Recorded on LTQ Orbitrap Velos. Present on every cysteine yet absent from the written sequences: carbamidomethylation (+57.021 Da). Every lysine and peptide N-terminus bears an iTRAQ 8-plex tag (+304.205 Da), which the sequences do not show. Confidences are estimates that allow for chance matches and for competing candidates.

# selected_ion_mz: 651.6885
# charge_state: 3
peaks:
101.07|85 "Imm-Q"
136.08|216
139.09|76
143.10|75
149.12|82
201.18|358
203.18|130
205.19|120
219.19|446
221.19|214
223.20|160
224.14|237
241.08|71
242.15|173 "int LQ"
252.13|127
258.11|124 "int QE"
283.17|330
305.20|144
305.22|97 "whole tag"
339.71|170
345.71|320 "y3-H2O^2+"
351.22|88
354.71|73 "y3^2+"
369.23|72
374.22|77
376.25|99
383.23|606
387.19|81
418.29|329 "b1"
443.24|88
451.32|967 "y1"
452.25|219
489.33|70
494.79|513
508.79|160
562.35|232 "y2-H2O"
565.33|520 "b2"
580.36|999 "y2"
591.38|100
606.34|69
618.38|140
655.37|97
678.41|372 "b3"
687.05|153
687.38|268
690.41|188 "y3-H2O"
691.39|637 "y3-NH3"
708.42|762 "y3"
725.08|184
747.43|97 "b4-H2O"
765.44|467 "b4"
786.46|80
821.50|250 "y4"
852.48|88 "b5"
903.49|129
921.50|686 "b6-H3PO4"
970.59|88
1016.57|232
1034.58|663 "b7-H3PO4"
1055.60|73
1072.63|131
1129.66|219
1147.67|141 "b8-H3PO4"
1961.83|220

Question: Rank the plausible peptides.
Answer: IM[+15.9949]ISSS[+79.9663]LLQEK (confidence 95%)